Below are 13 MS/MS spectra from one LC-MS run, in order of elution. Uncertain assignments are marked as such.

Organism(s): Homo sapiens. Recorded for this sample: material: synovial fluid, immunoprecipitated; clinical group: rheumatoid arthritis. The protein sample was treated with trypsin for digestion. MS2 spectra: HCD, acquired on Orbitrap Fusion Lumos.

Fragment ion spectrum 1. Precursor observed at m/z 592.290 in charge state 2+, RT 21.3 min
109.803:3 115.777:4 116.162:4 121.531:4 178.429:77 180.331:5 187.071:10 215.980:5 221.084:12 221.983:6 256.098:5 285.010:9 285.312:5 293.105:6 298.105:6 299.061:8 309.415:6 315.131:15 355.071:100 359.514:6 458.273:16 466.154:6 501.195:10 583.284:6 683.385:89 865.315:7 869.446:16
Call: GEQGEPGAP[Oxidation]GIR - long shot
Labelled peaks: b2 at 187.071, b3-NH3 at 298.105, b3 at 315.131, y4 at 458.273, b5 at 501.195, precursor-H2O 2+ at 583.284, y7 at 683.385, y9 at 869.446

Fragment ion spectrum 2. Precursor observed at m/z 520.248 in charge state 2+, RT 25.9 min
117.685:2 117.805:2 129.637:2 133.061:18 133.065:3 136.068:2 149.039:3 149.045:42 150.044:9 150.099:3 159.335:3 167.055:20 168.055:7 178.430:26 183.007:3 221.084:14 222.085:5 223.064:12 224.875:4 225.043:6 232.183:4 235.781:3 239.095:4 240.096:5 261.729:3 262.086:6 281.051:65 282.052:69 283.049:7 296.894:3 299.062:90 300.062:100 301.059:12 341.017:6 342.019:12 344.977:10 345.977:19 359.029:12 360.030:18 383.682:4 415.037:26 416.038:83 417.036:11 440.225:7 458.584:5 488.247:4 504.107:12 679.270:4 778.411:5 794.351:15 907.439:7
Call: unidentified

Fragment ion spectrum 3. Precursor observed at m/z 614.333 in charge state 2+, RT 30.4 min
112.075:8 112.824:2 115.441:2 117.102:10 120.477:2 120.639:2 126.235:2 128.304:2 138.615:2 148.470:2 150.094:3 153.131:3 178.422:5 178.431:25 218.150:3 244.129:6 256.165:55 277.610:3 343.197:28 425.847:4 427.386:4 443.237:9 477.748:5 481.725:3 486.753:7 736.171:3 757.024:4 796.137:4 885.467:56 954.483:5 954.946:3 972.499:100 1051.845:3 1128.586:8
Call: VK[Formyl]SPELQAEAK - toss-up
Labelled peaks: y2 at 218.150, int(K[Formyl]S) at 244.129, b2 at 256.165, b3 at 343.197, y8 2+ at 443.237, y9-H2O 2+ at 477.748, y9 2+ at 486.753, y8 at 885.467, y9-H2O at 954.483, y9 at 972.499, y10 at 1128.586

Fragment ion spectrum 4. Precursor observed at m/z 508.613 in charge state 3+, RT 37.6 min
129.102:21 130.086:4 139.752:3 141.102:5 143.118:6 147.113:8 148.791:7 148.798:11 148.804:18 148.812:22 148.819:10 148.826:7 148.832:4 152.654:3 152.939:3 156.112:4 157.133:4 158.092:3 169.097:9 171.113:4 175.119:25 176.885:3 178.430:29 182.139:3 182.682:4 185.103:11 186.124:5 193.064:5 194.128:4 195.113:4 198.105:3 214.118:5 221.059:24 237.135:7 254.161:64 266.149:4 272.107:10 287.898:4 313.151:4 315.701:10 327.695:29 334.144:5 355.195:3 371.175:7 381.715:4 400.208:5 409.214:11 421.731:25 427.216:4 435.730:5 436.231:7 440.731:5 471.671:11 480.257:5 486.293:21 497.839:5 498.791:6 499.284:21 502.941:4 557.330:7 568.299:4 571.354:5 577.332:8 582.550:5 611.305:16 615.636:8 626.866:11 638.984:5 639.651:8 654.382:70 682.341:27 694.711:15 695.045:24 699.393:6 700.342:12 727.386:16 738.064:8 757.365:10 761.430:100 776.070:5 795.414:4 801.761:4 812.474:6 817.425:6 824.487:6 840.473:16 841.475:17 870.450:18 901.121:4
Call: C[Pyro-carbamidomethyl]KVSNKGLPAPIEK - likely
Labelled peaks: y1-H2O at 129.102, y1-NH3 at 130.086, y1 at 147.113, int(PAP) at 266.149, b2 at 272.107, y6 2+ at 327.695, b3 at 371.175, b8-NH3 2+ at 427.216, b8 2+ at 435.730, y4 at 486.293, precursor-NH3 3+ at 502.941, y5 at 557.330, b11 2+ at 568.299, y11 2+ at 577.332, y12 2+ at 626.866, y6 at 654.382, b6-H2O at 682.341, b6 at 700.342, b7 at 757.365, y8 at 824.487, b8 at 870.450

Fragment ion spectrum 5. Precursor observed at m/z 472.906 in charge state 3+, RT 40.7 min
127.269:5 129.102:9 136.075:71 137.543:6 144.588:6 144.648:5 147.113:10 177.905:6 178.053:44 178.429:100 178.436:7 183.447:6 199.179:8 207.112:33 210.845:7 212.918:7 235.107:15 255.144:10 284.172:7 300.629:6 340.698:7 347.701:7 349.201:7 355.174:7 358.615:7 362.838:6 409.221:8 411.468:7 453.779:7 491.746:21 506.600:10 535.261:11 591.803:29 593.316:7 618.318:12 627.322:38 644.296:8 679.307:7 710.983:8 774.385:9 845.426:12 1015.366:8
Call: YALSHAVNNYHK - near certain
Labelled peaks: y1-H2O at 129.102, Y immonium at 136.075, y1 at 147.113, a2 at 207.112, b2 at 235.107, y2 at 284.172, int(ALSH) at 409.221, y8 2+ at 491.746, y9 2+ at 535.261, y10 2+ at 591.803, y11-H2O 2+ at 618.318, y11 2+ at 627.322, y6 at 774.385, y7 at 845.426

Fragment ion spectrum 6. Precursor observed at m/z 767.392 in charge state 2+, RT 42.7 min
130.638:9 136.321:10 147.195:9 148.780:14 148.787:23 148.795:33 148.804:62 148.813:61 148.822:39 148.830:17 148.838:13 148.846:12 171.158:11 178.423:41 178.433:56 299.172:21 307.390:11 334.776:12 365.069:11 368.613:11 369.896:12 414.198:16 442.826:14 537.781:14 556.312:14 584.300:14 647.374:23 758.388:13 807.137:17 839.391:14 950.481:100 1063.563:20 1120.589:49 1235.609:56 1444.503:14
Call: IGQDGIS[Formyl]TSATTNLK - long shot; or IGQDGISTS[Formyl]ATTNLK - long shot; or IGQDGIST[Formyl]SATTNLK - long shot
Labelled peaks for the leading candidate: b3 at 299.172, b4 at 414.198, a6 at 556.312, b6 at 584.300, y6 at 647.374, precursor-H2O 2+ at 758.388, y9 at 950.481, y10 at 1063.563, y11 at 1120.589, y12 at 1235.609

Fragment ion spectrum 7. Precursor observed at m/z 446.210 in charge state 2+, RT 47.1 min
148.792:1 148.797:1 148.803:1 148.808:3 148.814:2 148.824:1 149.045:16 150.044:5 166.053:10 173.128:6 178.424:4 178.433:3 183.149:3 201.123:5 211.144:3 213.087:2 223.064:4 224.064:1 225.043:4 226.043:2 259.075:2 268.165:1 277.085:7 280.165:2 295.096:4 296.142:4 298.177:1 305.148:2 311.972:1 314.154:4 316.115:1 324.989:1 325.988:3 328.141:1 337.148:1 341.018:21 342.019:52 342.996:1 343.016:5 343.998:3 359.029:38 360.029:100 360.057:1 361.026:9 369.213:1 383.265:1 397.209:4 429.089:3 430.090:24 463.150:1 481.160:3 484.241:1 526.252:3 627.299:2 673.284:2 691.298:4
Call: LSPLGEEM[Oxidation] - likely
Labelled peaks: y1 at 166.053, a2 at 173.128, b2 at 201.123, y2-H2O at 277.085, b3-H2O at 280.165, y2 at 295.096, b3 at 298.177, y4-H2O at 463.150, y4 at 481.160, y6-CH4SO at 627.299, y6-H2O at 673.284, y6 at 691.298

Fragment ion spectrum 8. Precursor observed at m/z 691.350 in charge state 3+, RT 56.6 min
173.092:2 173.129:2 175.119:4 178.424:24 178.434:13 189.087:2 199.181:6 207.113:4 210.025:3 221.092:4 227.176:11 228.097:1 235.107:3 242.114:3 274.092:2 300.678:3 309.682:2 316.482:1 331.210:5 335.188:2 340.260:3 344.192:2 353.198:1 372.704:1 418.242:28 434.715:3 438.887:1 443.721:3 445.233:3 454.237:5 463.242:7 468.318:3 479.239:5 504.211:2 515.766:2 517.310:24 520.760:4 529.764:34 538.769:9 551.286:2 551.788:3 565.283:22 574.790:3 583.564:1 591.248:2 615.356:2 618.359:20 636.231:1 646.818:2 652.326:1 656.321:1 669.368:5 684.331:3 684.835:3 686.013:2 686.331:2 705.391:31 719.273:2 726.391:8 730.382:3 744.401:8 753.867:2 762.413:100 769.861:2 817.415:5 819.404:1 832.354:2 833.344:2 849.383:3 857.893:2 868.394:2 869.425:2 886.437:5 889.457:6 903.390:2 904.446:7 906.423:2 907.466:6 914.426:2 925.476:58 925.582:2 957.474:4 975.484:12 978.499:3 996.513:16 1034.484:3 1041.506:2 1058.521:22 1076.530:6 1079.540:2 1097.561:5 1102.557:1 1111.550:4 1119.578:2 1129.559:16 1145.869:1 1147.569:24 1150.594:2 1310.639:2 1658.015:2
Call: LLLQM[Oxidation]DSSATAYGSTVSK[Formyl]R - very likely
Labelled peaks: int(AT) at 173.092, y1 at 175.119, int(ST) at 189.087, a2 at 199.181, int(AY-CO) at 207.113, int(YG) at 221.092, b2 at 227.176, int(AY) at 235.107, y5-H2O 2+ at 300.678, y5 2+ at 309.682, y2 at 331.210, b3 at 340.260, y6-H2O 2+ at 344.192, y6 2+ at 353.198, y7-H2O 2+ at 372.704, y3 at 418.242, y8-H2O 2+ at 454.237, y8 2+ at 463.242, b4 at 468.318, int(LQM[Oxidation]D) at 504.211, y4 at 517.310, b5 at 615.356, y5 at 618.359, y6 at 705.391, b6 at 730.382, y7-H2O at 744.401, y7 at 762.413, b7 at 817.415, y16-H2O 2+ at 857.893, b8-H2O at 886.437, b8 at 904.446, y8-H2O at 907.466, y17-H2O 2+ at 914.426, y8 at 925.476, b9-H2O at 957.474, b9 at 975.484, y9-H2O at 978.499, y9 at 996.513, b10-H2O at 1058.521, b10 at 1076.530, y10 at 1097.561, a11 at 1119.578, b11-H2O at 1129.559, b11 at 1147.569, y11-H2O at 1150.594, b12 at 1310.639

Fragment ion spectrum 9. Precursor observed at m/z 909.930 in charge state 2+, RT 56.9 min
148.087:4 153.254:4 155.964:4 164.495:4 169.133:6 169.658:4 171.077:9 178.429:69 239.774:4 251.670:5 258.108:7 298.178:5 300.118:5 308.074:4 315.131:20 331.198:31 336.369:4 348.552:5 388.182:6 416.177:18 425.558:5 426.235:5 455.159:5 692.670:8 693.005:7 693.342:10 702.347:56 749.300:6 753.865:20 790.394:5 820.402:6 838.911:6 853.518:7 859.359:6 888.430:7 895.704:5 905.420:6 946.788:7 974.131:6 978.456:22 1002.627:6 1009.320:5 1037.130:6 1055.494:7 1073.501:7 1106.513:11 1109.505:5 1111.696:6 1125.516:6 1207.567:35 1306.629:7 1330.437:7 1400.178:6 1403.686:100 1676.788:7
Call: [Carbamyl]-VDGTPVTQGMETTQPSK - very likely
Labelled peaks: b2 at 258.108, int(TPV) at 298.178, b3 at 315.131, y3 at 331.198, a4 at 388.182, b4 at 416.177, int(PVTQ) at 426.235, y13-H2O 2+ at 693.342, y13 2+ at 702.347, y7 at 790.394, y9 at 978.456, y10 at 1106.513, y11 at 1207.567, y12 at 1306.629, y13 at 1403.686, y16 at 1676.788

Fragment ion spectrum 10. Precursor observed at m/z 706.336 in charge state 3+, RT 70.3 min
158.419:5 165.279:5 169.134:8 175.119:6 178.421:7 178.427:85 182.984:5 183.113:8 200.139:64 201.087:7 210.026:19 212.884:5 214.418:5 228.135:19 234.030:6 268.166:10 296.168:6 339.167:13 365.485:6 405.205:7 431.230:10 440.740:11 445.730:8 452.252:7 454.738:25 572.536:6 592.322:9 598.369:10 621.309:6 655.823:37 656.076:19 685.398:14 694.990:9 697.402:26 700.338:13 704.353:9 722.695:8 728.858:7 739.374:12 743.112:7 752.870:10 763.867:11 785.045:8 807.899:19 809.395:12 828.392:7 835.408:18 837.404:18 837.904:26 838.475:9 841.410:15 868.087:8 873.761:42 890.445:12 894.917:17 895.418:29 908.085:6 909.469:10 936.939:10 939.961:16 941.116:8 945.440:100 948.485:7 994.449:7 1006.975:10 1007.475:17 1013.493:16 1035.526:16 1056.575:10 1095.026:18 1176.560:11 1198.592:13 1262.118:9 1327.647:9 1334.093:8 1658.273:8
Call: NLTDFAEQYSIQDW[Dioxidation]AKR - very likely
Labelled peaks: y1 at 175.119, a2 at 200.139, b2 at 228.135, y4 at 592.322, precursor-H2O 3+ at 700.338, y12 2+ at 763.867, y13-H2O 2+ at 828.392, y6 at 835.408, y13 2+ at 837.404, y13 2+ isotope at 837.904, y14 2+ at 894.917, y14 2+ isotope at 895.418, y15 2+ at 945.440, y7 at 948.485, y8 at 1035.526, y9 at 1198.592

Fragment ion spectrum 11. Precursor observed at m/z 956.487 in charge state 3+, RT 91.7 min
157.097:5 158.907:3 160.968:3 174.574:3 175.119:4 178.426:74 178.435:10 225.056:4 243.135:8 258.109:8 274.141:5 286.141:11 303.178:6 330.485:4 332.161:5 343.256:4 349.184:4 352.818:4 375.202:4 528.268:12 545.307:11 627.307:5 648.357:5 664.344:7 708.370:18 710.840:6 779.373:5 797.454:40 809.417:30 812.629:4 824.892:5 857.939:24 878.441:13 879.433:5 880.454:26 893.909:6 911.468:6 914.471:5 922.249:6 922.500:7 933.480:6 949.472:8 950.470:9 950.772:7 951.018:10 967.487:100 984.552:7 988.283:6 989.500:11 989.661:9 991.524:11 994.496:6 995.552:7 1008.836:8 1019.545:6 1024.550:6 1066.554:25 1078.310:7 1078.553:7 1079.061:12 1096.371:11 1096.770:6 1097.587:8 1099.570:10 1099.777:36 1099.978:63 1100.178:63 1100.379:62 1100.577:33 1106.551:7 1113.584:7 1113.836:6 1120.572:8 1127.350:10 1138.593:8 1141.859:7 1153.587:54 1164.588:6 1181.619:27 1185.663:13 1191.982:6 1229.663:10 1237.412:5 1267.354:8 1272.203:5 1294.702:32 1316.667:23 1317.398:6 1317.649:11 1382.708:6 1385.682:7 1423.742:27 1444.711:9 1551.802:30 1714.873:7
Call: [Carbamyl]-LELELRPTGEIEQYSVSATYELQR - likely
Labelled peaks: b1 at 157.097, y1 at 175.119, int(EL) at 243.135, int(EQ) at 258.109, int(SVS) at 274.141, b2 at 286.141, y2 at 303.178, b4 at 528.268, y4 at 545.307, y5 at 708.370, b6 at 797.454, y6 at 809.417, b14 2+ at 857.939, y7 at 880.454, y8-H2O at 949.472, y8-H2O isotope at 950.470, y8 at 967.487, b17 2+ at 994.496, b8 at 995.552, y9 at 1066.554, y10 at 1153.587, b10-NH3 at 1164.588, b10 at 1181.619, b11 at 1294.702, b12 at 1423.742, y12 at 1444.711, b13 at 1551.802, b14 at 1714.873

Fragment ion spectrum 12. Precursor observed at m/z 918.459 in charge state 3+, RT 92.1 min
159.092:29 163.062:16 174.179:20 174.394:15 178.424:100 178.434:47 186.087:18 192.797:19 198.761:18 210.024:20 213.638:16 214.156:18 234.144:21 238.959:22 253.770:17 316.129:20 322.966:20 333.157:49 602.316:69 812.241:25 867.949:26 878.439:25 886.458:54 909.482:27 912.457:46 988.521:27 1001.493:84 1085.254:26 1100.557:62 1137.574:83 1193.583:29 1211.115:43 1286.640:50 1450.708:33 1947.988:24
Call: QGFFPDSVNKALYWVN[Deamidated]GQVPDGVSK - very likely
Labelled peaks: W immonium at 159.092, b2 at 186.087, y2 at 234.144, b3-NH3 at 316.129, b3 at 333.157, y6 at 602.316, y9 at 886.458, precursor-H2O 3+ at 912.457, y10 at 1001.493, y11 at 1100.557, y21 2+ at 1137.574, y22 2+ at 1211.115, y12 at 1286.640, b13-NH3 at 1450.708

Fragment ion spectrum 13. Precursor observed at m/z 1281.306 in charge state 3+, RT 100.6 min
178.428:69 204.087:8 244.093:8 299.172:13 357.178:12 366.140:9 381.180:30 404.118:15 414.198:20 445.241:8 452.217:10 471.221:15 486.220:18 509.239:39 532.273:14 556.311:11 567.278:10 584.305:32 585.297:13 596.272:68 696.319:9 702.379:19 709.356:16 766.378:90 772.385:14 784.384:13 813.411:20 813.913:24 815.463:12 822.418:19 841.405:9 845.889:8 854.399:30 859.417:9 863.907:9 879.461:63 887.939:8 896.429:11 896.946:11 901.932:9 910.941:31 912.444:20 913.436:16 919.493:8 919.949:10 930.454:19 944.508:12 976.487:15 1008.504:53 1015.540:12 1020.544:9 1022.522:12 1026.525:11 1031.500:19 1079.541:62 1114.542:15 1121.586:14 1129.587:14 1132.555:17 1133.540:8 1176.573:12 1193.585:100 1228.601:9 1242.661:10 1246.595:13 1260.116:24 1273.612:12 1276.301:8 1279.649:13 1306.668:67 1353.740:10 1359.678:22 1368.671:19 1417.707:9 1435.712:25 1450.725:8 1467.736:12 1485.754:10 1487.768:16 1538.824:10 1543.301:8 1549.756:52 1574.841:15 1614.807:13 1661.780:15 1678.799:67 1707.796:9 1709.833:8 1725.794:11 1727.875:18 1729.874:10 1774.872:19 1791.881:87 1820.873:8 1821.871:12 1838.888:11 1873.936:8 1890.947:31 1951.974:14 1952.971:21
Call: no peptide assigned